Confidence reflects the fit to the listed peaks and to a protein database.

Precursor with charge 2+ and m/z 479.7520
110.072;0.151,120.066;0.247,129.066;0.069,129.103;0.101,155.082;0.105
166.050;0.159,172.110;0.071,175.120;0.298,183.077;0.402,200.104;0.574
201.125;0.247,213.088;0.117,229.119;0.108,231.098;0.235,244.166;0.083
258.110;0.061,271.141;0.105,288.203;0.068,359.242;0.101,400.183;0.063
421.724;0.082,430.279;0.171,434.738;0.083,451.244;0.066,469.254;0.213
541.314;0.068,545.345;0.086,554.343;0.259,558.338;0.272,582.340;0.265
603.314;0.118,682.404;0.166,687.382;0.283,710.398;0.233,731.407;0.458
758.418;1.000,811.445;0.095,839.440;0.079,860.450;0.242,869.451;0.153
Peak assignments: {"y1": 120.066, "b5": 469.254, "b6": 582.340, "b7": 710.398, "b8": 839.440, "y2-H2O": 231.098, "b5-H2O": 451.244, "a6": 554.343, "a7": 682.404, "a8": 811.445}
Putative peptide: RPGASIQET, very strong, 99%
Chemical formula: C39H67N13O15; Precursor mass error: +1.6 ppm; Explained intensity: 24%; Backbone bonds with an ion: 4 of 8; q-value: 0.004; Protein: Laminin subunit beta-3 (LAMB3, Q13751); Position in protein: 367-375; Species: Homo sapiens; Measured neutral mass: 957.489 Da; Order taken from the database: R1-S5

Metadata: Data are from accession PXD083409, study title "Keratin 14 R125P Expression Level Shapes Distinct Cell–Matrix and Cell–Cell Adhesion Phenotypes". The specimen is from Homo sapiens. Conditions of this sample: material: integrin adhesion complexes from keratinocytes; time: 72 h culture; extract: DTBP-crosslinked integrin adhesion complex isolation, in-gel trypsin digestion. For digestion, trypsin was used. The instrument in this experiment was Q Exactive HF.